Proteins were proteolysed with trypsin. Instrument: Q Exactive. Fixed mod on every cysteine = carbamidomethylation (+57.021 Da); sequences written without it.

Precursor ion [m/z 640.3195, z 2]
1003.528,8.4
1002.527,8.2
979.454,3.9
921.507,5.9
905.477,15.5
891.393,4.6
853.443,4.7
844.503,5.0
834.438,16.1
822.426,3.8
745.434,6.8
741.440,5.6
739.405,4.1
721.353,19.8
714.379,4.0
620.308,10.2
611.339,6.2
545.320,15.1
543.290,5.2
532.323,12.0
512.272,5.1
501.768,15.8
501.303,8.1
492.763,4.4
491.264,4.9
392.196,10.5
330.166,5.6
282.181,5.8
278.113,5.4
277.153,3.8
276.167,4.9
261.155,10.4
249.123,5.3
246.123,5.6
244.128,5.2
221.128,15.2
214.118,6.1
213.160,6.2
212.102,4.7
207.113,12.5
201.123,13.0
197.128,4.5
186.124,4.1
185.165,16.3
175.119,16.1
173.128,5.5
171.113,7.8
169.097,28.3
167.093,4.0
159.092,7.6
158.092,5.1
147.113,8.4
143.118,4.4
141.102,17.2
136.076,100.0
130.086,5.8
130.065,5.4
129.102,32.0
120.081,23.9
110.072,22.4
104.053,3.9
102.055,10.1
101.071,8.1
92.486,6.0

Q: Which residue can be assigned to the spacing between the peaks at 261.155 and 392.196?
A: The observed gap, 131.041, agrees with the residue mass of methionine (M), 131.040.

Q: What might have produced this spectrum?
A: GGYPALTEVMNK
Match confidence: 99%

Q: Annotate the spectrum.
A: imm. Y at 136.076 | y1-H2O at 129.102 | y6 at 721.353 | y7 at 834.438 | y9(2+) at 501.768 | y8 at 905.477 | y3 at 392.196 | y2 at 261.155 | y5 at 620.308 | imm. E at 102.055 | y9 13C at 1003.528 | y1 at 147.113 | y9 at 1002.527 | internal-PALTEV at 611.339 | internal-PAL at 282.181 | y1-NH3 at 130.086 | internal-TEV at 330.166 | b3 at 278.113 | y2-NH3 at 244.128 | internal-PALTE at 512.272 | y4 at 491.264 | y9-H2O(2+) at 492.763 | imm. M at 104.053

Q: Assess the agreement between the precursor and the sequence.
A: Computed m/z 640.3212, giving -2.6 ppm error.

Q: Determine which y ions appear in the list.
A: y1, y2, y3, y4, y5, y6, y7, y8 and y9.

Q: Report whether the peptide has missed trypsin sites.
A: There are none.